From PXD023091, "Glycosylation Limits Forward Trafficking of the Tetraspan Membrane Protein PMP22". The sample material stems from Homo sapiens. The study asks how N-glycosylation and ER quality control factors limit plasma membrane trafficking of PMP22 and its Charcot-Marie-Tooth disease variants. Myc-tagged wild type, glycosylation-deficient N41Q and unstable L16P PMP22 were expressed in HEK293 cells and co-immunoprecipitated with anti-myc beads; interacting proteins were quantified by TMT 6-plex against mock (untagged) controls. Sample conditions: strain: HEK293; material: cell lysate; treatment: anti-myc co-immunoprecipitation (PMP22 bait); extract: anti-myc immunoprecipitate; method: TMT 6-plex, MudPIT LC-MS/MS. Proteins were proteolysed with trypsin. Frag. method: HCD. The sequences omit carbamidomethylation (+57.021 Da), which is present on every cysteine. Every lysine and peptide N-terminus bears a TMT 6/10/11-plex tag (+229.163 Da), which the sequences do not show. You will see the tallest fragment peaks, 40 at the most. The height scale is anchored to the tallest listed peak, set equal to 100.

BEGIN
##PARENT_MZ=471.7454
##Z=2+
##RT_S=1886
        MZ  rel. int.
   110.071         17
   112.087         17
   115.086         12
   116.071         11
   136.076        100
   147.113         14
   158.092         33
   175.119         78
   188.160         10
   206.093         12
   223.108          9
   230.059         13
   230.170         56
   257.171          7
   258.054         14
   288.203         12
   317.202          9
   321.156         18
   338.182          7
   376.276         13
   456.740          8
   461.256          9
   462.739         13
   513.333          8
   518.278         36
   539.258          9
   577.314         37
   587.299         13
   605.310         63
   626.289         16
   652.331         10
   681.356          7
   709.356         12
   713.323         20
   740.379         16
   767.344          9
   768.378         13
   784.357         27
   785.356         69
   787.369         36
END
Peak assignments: 112.09: R-NH3 immonium | 136.08: Y immonium | 158.09: y1-NH3 | 175.12: y1 | 230.17: intact tag | 317.20: b1 | 321.16: y2-NH3 | 338.18: y2 | 461.26: b3 | 462.74: parent-H2O++ | 518.28: b4 | 539.26: y5 | 577.31: a5 | 587.30: b5-H2O | 605.31: b5 | 626.29: y6 | 740.38: a6 | 768.38: b6
Top candidate: SSGGSYR [very strong]
PTMs: only the fixed ones
Formula: C36[13C]4H64N11[15N]O14
Precursor mass error: -0.7 ppm
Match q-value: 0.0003
Source protein: Cold-inducible RNA-binding protein (CIRBP, Q14011)
Location: 155-161
Protein's organism: Homo sapiens
Order taken from the database: none